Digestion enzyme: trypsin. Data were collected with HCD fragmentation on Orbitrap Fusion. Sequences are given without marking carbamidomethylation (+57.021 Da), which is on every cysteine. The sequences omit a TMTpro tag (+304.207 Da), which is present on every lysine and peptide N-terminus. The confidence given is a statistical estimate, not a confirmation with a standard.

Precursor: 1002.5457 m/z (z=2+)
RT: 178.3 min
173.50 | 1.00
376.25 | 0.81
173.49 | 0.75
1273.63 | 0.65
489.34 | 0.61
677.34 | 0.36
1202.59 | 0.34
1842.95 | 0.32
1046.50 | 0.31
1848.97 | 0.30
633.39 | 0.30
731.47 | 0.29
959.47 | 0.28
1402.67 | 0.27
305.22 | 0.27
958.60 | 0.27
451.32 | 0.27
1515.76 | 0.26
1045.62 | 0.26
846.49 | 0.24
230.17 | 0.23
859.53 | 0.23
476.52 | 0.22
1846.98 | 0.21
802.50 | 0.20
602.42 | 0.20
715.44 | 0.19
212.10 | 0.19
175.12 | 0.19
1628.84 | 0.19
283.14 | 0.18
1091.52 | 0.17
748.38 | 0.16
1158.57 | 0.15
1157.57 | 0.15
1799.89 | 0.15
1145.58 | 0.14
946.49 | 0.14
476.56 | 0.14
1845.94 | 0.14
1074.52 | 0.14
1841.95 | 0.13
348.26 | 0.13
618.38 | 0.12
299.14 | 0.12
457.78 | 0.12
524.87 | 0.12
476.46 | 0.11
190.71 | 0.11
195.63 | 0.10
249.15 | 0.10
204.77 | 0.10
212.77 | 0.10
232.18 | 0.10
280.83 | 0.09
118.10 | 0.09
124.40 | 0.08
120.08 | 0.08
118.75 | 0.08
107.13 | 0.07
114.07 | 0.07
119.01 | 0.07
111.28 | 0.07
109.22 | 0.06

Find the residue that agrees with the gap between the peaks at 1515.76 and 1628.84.
A residue mass of 113.08, that of leucine or isoleucine (L/I), matches the observed gap of 113.08.

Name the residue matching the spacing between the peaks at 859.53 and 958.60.
With a residue mass of 99.07, valine (V) matches the gap of 99.07.

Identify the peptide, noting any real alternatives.
1) ALLEAGVSPNAPNSFGR (prob. 99%)

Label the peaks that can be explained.
b1 = 376.25, y13 = 1273.63, b2 = 489.34, y6 = 677.34, y12 = 1202.59, y10 = 1046.50, b4 = 731.47, y9 = 959.47, y14 = 1402.67, cleaved tag = 305.22, b7 = 958.60, y15 = 1515.76, b8 = 1045.62, b6 = 859.53, b5 = 802.50, b3 = 602.42, internal-PN = 212.10, y1 = 175.12, y16 = 1628.84, internal-PNA = 283.14, y7 = 748.38, y11 = 1145.58, a1 = 348.26, internal-SPN = 299.14, imm F = 120.08

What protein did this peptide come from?
Cyclin-dependent kinase inhibitor 2A (Cdkn2a, P51480), residues 22 to 38; number of other genes with the same peptide: 1.

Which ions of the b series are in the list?
b1, b2, b3, b4, b5, b6, b7 and b8.

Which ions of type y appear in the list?
y1, y6, y7, y9, y10, y11, y12, y13, y14, y15 and y16.

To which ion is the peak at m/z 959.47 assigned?
m/z 959.47 is assigned as y9, that is, the last 9 residues (PNAPNSFGR), charge 1+.